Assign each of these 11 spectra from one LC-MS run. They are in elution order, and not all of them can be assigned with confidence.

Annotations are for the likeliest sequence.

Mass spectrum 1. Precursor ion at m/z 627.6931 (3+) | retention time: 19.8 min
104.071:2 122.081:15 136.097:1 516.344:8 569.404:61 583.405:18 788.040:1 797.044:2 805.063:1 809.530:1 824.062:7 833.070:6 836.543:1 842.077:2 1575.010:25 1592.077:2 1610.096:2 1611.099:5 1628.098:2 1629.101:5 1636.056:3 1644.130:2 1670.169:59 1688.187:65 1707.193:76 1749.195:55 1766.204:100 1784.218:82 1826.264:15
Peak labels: -
Peptide call: unknown

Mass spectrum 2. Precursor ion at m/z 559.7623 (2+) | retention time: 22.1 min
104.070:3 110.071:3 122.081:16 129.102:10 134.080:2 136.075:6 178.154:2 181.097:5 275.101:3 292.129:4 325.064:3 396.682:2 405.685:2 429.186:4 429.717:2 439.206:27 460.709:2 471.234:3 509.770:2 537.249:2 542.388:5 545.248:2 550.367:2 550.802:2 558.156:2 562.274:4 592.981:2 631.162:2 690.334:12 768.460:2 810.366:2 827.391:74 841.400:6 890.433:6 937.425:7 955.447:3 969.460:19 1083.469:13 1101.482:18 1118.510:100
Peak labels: 110.071 = Imm-H, 136.075 = Imm-Y, 275.101 = b2-NH3, 292.129 = b2, 405.685 = y6-NH3²⁺, 429.186 = b3, 545.248 = y4-NH3, 562.274 = y4, 690.334 = y5, 810.366 = y6-NH3, 827.391 = y6, 841.400 = b6, 955.447 = y7, 969.460 = b7, 1118.510 = prec
Peptide call: YQHQRQQM
Est. probability: 98%
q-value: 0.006
Protein: Neural proliferation, differentiation and control 1 (NPDC1, A0AAA9TY96)

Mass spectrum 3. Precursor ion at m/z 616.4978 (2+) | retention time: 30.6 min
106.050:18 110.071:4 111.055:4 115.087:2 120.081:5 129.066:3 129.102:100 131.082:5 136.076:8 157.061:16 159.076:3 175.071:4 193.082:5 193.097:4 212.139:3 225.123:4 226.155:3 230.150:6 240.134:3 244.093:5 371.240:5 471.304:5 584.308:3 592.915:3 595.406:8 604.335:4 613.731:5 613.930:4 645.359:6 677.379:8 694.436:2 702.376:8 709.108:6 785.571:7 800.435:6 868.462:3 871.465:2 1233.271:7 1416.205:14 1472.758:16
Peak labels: -
Peptide call: no confident match

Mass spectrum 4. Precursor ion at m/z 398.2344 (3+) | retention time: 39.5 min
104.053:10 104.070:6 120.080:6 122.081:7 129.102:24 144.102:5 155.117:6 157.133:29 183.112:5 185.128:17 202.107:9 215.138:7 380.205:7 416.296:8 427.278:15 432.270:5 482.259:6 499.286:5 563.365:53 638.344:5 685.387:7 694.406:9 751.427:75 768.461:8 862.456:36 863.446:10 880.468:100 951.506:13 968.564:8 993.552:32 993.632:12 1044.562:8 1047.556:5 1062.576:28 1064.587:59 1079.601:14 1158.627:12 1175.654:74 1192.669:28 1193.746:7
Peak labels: 104.053 = Imm-M, 120.080 = Imm-F, 157.133 = int. AL-CO, 183.112 = b2-NH3, 185.128 = int. AL, 416.296 = y3, 432.270 = int. FRK, 482.259 = b5-NH3, 499.286 = b5, 563.365 = y4, 694.406 = y5, 751.427 = y6, 862.456 = y7-H2O, 863.446 = y7-NH3, 880.468 = y7, 993.552 = y8, 1044.562 = b9-NH3, 1047.556 = y9-NH3, 1064.587 = y9
Peptide call: KALEGMFRKL
Est. probability: 99%
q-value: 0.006
Protein: GPI-anchor transamidase component GPAA1 (GPAA1, A0A3Q1LJR3)

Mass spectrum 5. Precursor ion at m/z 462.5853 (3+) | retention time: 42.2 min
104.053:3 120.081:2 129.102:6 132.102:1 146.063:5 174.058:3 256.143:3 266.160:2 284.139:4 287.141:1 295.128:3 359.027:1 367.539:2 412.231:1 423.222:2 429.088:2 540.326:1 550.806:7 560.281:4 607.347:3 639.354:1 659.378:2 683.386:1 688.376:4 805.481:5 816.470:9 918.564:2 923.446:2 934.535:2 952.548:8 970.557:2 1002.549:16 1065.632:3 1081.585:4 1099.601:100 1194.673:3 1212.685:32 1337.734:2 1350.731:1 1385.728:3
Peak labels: 104.053 = Imm-M, 120.081 = Imm-F, 146.063 = a1, 174.058 = b1, 256.143 = int. PW-CO, 266.160 = int. KH, 284.139 = int. PW, 287.141 = b2, 295.128 = y2, 412.231 = int. PWK, 423.222 = y3, 540.326 = int. PWKK, 560.281 = y4, 688.376 = y5, 805.481 = int. PWKKHK, 816.470 = y6, 1002.549 = y7, 1081.585 = y8-H2O, 1099.601 = y8, 1194.673 = y9-H2O, 1212.685 = y9, 1385.728 = prec
Peptide call: (ac)-MLPWKKHKFE
Est. probability: 98%
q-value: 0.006
Protein: Family with sequence similarity 43 member A (FAM43A, E1BFN0)

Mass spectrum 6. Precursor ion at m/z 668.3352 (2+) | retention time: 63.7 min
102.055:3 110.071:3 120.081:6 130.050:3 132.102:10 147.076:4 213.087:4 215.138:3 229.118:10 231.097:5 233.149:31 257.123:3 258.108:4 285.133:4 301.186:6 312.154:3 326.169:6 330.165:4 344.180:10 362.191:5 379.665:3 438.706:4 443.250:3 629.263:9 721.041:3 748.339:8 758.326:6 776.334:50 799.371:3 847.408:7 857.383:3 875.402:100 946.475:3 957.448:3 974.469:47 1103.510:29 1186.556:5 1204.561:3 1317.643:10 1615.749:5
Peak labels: 102.055 = Imm-E, 110.071 = Imm-H, 120.081 = Imm-F, 132.102 = y1, 213.087 = int. ET-H2O, 215.138 = y2-H2O, 229.118 = int. VE, 231.097 = int. ET, 233.149 = y2, 285.133 = b2, 312.154 = int. VET-H2O, 330.165 = int. VET, 344.180 = y3-H2O, 362.191 = y3, 379.665 = b6-H2O²⁺, 443.250 = y4-H2O, 629.263 = b5, 748.339 = a6, 758.326 = b6-H2O, 776.334 = b6, 847.408 = a7, 857.383 = b7-H2O, 875.402 = b7, 946.475 = a8, 957.448 = b8-NH3, 974.469 = b8, 1103.510 = b9, 1186.556 = b10-H2O, 1204.561 = b10
Peptide call: HFENTFVVETL
Est. probability: 98%
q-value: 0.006
Protein: Integral membrane protein 2C (ITM2C, A2VDN0)

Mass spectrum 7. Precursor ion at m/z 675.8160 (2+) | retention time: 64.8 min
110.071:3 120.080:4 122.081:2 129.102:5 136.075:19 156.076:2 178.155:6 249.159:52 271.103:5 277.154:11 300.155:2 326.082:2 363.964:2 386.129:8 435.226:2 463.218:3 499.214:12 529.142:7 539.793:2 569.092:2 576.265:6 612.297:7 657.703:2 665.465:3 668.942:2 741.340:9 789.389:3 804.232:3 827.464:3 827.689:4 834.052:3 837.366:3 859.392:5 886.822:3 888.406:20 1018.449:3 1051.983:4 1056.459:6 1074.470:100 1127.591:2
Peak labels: 110.071 = Imm-H, 120.080 = Imm-F, 136.075 = Imm-Y, 156.076 = y1, 249.159 = a2, 271.103 = y2, 277.154 = b2, 300.155 = int. IGE, 386.129 = y3, 435.226 = a4, 463.218 = b4, 499.214 = y4, 612.297 = y5, 741.340 = y6, 888.406 = y7, 1056.459 = y9-H2O, 1074.470 = y9
Peptide call: YIGEFEIIDDH
Est. probability: 99%
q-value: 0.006

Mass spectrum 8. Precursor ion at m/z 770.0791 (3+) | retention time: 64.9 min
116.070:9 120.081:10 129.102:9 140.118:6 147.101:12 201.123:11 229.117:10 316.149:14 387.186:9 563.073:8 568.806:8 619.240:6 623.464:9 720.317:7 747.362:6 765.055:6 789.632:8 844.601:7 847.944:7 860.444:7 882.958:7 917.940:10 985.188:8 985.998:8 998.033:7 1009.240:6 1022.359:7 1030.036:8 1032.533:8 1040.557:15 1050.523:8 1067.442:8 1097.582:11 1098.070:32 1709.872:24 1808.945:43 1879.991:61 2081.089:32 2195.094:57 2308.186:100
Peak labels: 116.070 = y1, 201.123 = a2, 229.117 = b2, 316.149 = b3, 387.186 = int. DSLA, 1040.557 = y19²⁺, 1098.070 = y20²⁺, 1709.872 = y15, 1808.945 = y16, 1879.991 = y17, 2195.094 = y20
Peptide call: IDSLAVDNLPDLRKIEATNNP
Est. probability: 90%
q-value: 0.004
Protein: Leucine rich repeat neuronal 3 (LRRN3, F1MSM1)

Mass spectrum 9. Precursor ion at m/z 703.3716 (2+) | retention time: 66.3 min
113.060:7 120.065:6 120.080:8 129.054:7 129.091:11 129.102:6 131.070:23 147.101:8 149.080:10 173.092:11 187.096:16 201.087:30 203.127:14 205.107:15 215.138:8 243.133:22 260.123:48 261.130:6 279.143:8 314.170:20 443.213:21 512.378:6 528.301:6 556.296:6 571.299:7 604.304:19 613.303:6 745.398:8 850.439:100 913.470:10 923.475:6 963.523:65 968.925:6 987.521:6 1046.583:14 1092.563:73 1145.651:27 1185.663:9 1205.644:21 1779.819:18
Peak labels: 120.080 = Imm-F, 173.092 = a2, 201.087 = b2, 215.138 = int. EI-CO, 243.133 = int. EI, 314.170 = b3, 443.213 = b4, 528.301 = a5, 556.296 = b5, 604.304 = y5, 850.439 = y7, 963.523 = y8, 1092.563 = y9, 1185.663 = b10, 1205.644 = y10
Peptide call: AEIELFVNRLDS
Est. probability: 99%
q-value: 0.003
Protein: Transmembrane 9 superfamily member (TM9SF2, A0AAA9SD81)

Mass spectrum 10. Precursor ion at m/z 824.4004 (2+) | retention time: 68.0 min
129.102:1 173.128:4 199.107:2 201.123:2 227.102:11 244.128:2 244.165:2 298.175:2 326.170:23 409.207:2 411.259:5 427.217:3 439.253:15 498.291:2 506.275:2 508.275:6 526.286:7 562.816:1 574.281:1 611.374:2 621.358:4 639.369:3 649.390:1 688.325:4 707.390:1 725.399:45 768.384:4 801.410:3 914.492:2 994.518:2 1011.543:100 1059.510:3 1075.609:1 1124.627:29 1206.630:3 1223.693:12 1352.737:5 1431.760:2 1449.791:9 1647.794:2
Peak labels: -
Peptide call: no confident match

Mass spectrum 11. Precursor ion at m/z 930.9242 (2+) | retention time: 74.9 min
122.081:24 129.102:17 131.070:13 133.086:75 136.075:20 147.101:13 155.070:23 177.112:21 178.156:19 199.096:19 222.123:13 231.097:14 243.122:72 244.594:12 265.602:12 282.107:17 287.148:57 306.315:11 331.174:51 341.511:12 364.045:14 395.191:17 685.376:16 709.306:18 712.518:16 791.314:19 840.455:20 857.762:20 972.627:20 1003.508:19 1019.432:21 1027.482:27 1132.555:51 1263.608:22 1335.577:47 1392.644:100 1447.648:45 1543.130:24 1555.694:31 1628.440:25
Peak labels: 136.075 = Imm-Y, 840.455 = b7, 1003.508 = b8, 1132.555 = b9, 1263.608 = b10, 1392.644 = b11, 1555.694 = b12
Peptide call: (ac)-AEISRIQYEMEYTEG
Est. probability: 85%
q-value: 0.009

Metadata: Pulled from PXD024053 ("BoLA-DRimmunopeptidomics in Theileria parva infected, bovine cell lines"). The biological source of the sample is Bos taurus. Immunopeptidomics of Theileria parva-infected bovine lymphocyte cell lines with defined BoLA genotypes, to identify parasite peptides presented by BoLA-I and BoLA-DR as candidate T-cell antigens. These runs hold BoLA-DR (ILA-21) eluted peptides from individual cell lines, split into pooled odd and even HPLC fractions. Cell lysis, BoLA-I depletion then BoLA-DR immunoaffinity capture (ILA-21), acid elution, RP-HPLC fractionation with odd/even pooling; nanoLC-MS/MS on PepMap C18, HCD top20 on Orbitrap Fusion Lumos or Q Exactive HF-X. Peptides analyzed as is, no protease digest.